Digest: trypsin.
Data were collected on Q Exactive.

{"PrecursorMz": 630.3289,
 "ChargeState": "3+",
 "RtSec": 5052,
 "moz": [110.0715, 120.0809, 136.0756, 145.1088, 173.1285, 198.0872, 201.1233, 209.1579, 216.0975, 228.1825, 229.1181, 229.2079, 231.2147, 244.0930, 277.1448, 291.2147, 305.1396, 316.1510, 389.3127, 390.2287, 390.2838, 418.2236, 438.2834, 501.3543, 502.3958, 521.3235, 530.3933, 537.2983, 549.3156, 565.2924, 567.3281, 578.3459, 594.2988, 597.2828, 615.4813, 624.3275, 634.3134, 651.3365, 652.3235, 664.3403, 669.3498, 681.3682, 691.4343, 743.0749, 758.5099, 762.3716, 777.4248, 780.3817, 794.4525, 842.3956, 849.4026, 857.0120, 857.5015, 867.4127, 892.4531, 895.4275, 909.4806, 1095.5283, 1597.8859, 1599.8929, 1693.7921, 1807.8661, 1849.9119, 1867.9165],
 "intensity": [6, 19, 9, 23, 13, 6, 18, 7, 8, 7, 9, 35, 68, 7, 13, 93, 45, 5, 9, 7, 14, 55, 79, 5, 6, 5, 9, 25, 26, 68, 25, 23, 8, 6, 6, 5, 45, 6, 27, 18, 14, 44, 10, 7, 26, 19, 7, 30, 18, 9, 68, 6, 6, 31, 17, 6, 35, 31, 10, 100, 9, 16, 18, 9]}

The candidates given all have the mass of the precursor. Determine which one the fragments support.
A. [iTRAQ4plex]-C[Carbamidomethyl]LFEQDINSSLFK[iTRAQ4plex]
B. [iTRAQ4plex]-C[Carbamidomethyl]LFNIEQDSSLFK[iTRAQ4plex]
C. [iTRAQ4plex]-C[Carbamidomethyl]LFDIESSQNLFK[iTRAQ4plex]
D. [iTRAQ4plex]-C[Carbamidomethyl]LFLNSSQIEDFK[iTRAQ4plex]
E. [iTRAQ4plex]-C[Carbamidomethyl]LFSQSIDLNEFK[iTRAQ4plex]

Option E.

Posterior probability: 0.99
Fragment annotation:
mz,ion
120.0809,imm F
145.1088,intact tag
173.1285,internal SI-CO
198.0872,internal SQ-H2O
201.1233,internal SI
216.0975,internal SQ
229.1181,internal ID
244.0930,internal NE
277.1448,a1
291.2147,y1
305.1396,b1
316.1510,internal SID
390.2287,a2
418.2236,b2
438.2834,y2
537.2983,a3
549.3156,y3-H2O
565.2924,b3
567.3281,y3
624.3275,prec-H2O(3+)
634.3134,b4-H2O
652.3235,b4
664.3403,y4-NH3
681.3682,y4
762.3716,b5-H2O
777.4248,y5-NH3
780.3817,b5
794.4525,y5
849.4026,b6-H2O
867.4127,b6
892.4531,y6-NH3
909.4806,y6
1095.5283,b8